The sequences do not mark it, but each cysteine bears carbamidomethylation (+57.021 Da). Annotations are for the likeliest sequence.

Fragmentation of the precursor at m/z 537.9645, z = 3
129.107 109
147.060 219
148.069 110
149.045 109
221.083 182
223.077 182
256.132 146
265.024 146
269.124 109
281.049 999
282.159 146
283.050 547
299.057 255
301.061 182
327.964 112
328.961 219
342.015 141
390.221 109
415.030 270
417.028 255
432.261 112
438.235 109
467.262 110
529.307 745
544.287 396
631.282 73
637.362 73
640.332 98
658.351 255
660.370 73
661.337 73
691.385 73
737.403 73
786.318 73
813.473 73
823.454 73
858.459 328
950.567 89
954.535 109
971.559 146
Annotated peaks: y4 (432.26); y5 +P (529.31); y6 +E (658.35); y8 +SI (858.46); y9 +L (971.56); b5 (544.29); b9 (954.54); y6-18 (640.33); b3-18 (282.16); b7-17 (737.40); b8-18 (823.45); b13-17^2+ (661.34)
Proposed sequence: NKGPFPLSIEPTGVR
P(correct): 0.90
Mods: none | Chemical formula: C73H118N20O21 | Calculated mass: 1610.8780 Da | Error: -3.9 ppm | Bonds covered: 6 of 14 | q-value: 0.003 | Organism: Oryctolagus cuniculus | Residues the ladder does not order: N1-F5, S8-I9, T12-R15

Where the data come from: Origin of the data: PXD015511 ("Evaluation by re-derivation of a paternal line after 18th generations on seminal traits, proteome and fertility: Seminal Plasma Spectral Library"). The analysed material came from Oryctolagus cuniculus. Sample details: strain: paternal line R; material: seminal plasma; extract: 1D SDS-PAGE gel slices, in-gel trypsin digest. The proteins were cleaved with trypsin. The experiment used TripleTOF 5600 as its mass spectrometer.